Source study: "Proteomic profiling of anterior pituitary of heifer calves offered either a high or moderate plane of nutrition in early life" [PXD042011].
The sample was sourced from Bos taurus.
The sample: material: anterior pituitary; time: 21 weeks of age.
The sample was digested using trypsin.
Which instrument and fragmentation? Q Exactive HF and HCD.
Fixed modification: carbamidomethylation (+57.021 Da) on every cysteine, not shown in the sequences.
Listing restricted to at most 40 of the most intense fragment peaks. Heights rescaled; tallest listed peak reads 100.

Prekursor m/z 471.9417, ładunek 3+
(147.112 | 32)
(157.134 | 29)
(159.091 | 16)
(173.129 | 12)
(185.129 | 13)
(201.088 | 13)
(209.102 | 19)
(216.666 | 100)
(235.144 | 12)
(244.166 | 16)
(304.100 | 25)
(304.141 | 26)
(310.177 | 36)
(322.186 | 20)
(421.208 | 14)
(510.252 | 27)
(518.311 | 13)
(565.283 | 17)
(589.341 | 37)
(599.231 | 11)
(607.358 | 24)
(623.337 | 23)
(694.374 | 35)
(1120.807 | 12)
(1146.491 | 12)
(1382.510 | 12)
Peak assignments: 147.11 y1, 310.18 y2, 510.25 y4, 623.34 y5, 694.37 y6, 209.10 b2, 322.19 b3, 607.36 b6, 421.21 y3-18, 518.31 b5-18, 589.34 b6-18, 157.13 internal-AL-28, 185.13 internal-AL, 201.09 internal-AE
Ranked matches:
1. AHILTALAIAEYK: 0.99
Formula: C66H108N16O18 | Theoretical neutral mass: 1412.8028 Da | Precursor mass error: +0.4 ppm | Intensity explained: 55% | Bond coverage: 8 of 12 | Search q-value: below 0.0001 | Protein: Superkiller complex protein 3 (SKIC3, A0A3Q1M8Y4) | Organism: Bos taurus | Precursor neutral mass: 1412.803 Da | Order not fixed by the main ion series: A1-H2, L4-A6, A10-E11